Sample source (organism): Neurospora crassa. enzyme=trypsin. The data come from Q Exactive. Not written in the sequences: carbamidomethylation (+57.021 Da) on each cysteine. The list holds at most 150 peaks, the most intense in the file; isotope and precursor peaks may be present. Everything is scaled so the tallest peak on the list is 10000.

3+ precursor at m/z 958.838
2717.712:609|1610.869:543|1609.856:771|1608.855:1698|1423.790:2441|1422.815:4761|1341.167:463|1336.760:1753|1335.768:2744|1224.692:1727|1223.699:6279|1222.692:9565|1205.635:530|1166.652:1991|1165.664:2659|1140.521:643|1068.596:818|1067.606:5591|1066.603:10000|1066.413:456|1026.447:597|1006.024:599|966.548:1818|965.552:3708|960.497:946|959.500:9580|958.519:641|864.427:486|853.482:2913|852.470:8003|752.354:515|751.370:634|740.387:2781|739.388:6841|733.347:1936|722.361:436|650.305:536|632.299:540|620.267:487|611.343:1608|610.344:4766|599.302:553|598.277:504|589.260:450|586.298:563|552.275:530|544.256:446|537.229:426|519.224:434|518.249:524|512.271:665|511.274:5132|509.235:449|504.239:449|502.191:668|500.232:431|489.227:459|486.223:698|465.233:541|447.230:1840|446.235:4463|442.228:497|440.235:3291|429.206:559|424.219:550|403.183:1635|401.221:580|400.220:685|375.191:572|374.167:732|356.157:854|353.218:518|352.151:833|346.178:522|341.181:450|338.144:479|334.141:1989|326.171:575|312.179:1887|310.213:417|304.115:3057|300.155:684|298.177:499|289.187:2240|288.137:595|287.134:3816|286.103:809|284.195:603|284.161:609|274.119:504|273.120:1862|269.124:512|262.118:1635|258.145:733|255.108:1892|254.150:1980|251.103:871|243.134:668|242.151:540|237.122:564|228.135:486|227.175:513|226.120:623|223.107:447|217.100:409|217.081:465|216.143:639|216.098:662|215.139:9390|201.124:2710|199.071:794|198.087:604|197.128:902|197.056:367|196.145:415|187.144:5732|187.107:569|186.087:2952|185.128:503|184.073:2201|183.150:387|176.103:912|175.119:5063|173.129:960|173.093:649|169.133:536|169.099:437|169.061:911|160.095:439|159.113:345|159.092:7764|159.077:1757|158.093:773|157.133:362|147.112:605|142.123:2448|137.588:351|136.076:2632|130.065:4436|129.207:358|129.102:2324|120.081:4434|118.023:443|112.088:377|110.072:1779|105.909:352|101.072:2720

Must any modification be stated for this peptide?
Modifications to report: none.

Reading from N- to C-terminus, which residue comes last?
Residue: arginine (R).

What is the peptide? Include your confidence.
ITGQSYTITSDVWSLGVTLLEVAQHR
Probability correct: 0.99
Other candidates: nothing close

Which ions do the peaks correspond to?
{"101.072": "immonium Q", "110.072": "immonium H", "112.088": "immonium R-NH3", "136.076": "immonium Y", "158.093": "y1-NH3", "159.077": "internal TG", "159.092": "immonium W", "160.095": "immonium W iso1", "173.129": "internal SL-CO", "175.119": "y1", "186.087": "internal GQ", "187.144": "a2", "197.128": "b2-H2O", "198.087": "internal QS-H2O", "201.124": "internal SL", "215.139": "b2", "216.098": "internal QS", "216.143": "b2 iso1", "223.107": "internal SY-CO", "227.175": "internal LL", "243.134": "internal LE", "251.103": "internal SY", "254.150": "b3-H2O", "255.108": "internal GQS-H2O", "258.145": "internal SLG", "269.124": "internal TGQ-H2O", "273.120": "internal GQS", "274.119": "internal WS", "286.103": "internal TSD-H2O", "287.134": "internal TGQ", "288.137": "internal TGQ iso1", "300.155": "internal EVA", "304.115": "internal TSD", "312.179": "y2", "334.141": "internal SYT-H2O", "352.151": "internal SYT", "374.167": "internal TGQS", "400.220": "b4", "403.183": "internal TSDV", "440.235": "y3", "465.233": "internal SYTI", "511.274": "y4", "610.344": "y5", "611.343": "y5 iso1", "632.299": "b6-H2O", "650.305": "b6", "722.361": "y6-NH3", "733.347": "b7-H2O", "739.388": "y6", "740.387": "y6 iso1", "751.370": "b7", "852.470": "y7", "965.552": "y8", "966.548": "y8 iso1", "1006.024": "y18++", "1066.603": "y9", "1067.606": "y9 iso1", "1165.664": "y10", "1222.692": "y11", "1223.699": "y11 iso1", "1224.692": "y11 iso2", "1335.768": "y12", "1336.760": "y12 iso1", "1422.815": "y13"}

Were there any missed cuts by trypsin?
Zero.

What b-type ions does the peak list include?
b2, b4, b6 and b7.

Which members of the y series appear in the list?
y1, y2, y3, y4, y5, y6, y7, y8, y9, y10, y11, y12, y13 and y18.